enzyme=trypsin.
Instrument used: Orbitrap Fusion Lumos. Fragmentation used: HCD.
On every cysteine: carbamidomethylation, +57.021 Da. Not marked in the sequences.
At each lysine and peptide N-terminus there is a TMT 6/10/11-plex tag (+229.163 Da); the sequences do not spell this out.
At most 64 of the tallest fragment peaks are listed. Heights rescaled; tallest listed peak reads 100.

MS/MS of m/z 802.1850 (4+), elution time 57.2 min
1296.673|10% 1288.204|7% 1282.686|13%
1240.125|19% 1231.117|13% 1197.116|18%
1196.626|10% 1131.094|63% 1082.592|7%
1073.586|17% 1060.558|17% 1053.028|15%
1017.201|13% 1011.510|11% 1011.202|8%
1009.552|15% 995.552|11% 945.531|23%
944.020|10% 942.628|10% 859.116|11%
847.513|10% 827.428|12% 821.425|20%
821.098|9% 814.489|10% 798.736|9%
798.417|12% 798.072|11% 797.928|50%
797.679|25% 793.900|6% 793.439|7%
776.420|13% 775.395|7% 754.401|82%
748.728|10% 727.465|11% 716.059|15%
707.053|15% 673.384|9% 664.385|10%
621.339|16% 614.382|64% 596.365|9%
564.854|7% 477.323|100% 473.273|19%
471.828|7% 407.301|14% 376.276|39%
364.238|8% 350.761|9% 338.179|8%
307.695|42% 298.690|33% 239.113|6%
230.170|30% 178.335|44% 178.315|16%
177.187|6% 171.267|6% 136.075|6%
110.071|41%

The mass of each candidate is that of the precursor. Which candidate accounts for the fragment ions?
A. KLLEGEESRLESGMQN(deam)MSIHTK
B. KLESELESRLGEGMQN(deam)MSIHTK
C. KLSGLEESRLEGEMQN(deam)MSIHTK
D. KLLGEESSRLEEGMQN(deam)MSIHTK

Answer: A
Matching b and y ions: 26 for A, 22 for B, 22 for C and 24 for D.

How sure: near certain, 99%
Peak identities: 110.071 -> imm. H, 230.170 -> intact tag, 239.113 -> internal-HT, 298.690 -> y3-H2O^2+, 307.695 -> y3^2+, 338.179 -> internal-SIH, 350.761 -> b2^2+, 364.238 -> y4^2+, 376.276 -> y1, 407.301 -> b3^2+, 471.828 -> b4^2+, 473.273 -> y6^2+, 477.323 -> y2, 564.854 -> b6^2+, 596.365 -> y3-H2O, 614.382 -> y3, 664.385 -> b8-NH3^2+, 673.384 -> b14^3+, 716.059 -> b15^3+, 727.465 -> y4, 754.401 -> b16^3+, 797.679 -> p-H2O^4+, 797.928 -> p-NH3^4+, 798.072 -> b17^3+, 814.489 -> y5, 942.628 -> b4, 944.020 -> b13^2+, 945.531 -> y6, 1009.552 -> b14^2+, 1060.558 -> y7, 1073.586 -> b15^2+, 1131.094 -> b16^2+, 1196.626 -> b17^2+, 1231.117 -> b18-H2O^2+, 1240.125 -> b18^2+, 1296.673 -> b19^2+